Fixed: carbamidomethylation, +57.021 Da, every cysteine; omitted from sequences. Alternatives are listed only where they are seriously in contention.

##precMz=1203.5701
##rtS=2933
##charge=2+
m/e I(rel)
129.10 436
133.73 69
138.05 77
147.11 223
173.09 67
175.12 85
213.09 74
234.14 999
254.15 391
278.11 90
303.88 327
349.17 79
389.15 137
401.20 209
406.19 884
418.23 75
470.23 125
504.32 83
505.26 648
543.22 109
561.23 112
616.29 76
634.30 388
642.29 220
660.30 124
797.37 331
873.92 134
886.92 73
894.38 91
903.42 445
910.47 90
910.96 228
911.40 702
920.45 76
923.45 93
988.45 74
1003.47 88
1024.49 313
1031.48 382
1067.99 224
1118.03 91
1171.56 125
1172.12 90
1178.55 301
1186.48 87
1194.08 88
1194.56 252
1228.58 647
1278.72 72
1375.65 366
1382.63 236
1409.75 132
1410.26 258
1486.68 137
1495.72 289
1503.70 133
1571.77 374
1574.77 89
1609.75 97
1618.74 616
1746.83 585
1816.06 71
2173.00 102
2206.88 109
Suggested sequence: ATVECVKDQFGFINYEVGDSK (confident)
Molecular formula: C106H160N26O36S | Backbone bonds with an ion: 19 of 20 | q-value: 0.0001 | Organism: Homo sapiens
Ions assigned:
y1-H2O+	129.10
y1+	147.11
b2+	173.09
y2+	234.14
b3-H2O+	254.15
NY internal	278.11
y3+	349.17
VEC internal	389.15
b4+	401.20
y4+	406.19
y5+	505.26
b5-H2O+	543.22
b5+	561.23
y6-H2O+	616.29
y6+	634.30
b6-H2O+	642.29
b6+	660.30
y7+	797.37
y15++	873.92
b15++	886.92
y8-NH3+	894.38
b8+	903.42
y8+	911.40
y16++	923.45
y17++	1003.47
y9+	1024.49
b9+	1031.48
y18++	1067.99
y10+	1171.56
b10+	1178.55
parent-H2O++	1194.56
y11+	1228.58
y12+	1375.65
b12+	1382.63
y13-NH3+	1486.68
b13+	1495.72
y13+	1503.70
b14+	1609.75
y14+	1618.74
y15+	1746.83
b19+	2173.00

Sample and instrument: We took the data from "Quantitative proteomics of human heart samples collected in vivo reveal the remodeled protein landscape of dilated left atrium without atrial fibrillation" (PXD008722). The sample was taken from Homo sapiens. Sample conditions: material: right atrium biopsy; clinical group: mitral valve regurgitation; fraction: 7. Peptides were generated by digestion with trypsin. Precursors were fragmented using HCD; instrument: Q Exactive.